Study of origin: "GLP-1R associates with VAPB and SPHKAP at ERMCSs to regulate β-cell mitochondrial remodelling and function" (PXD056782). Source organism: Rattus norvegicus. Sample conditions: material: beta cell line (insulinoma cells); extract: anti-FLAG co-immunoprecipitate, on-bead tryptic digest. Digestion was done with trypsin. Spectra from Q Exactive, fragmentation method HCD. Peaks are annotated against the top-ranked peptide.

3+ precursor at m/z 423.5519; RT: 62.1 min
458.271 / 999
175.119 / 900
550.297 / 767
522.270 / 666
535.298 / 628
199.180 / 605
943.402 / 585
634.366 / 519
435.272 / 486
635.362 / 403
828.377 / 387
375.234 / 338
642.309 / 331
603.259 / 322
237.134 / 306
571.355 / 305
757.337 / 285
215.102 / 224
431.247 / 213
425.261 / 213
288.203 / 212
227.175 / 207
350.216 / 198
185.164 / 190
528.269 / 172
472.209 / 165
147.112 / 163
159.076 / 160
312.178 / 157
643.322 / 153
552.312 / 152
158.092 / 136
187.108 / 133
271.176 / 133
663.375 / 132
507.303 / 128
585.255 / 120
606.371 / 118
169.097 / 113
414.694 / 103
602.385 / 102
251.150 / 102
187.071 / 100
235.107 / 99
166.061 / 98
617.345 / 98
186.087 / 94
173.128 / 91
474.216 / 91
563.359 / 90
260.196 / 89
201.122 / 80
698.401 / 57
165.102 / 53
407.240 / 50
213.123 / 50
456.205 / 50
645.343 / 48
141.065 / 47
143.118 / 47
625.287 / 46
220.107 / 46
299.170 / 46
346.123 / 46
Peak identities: y1 +R (175.119) | y2 +H (312.178) | y3 +L (425.261) | y4 +C (528.269) | y5 +N (642.309) | y6 +D (757.337) | y7 +A (828.377) | y7²⁺ (414.694) | y8 +D (943.402) | y8²⁺ (472.209) | b2 +LL (227.175) | y1-NH3 (158.092) | y5-NH3 (625.287) | a2 (199.180)
Peptide matches:
- LLVDADNCLHR	very strong
Mods: none; Mass error: -0.3 ppm; Bond coverage: 9 of 10; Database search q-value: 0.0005; Protein match: Family with sequence similarity 120 member A (Fam120a, D4AB03); Organism: Rattus norvegicus; Neutral mass: 1267.634 Da
Apparently also in the isolation window: VHIGQVIM(+15.99)SIR [z=3] - b2 (237.134) | y2 (288.203) | b3 (350.216) | y3 (375.234) | b4 (407.240) | y4 (522.270) | b5 (535.298) | b6 (634.366)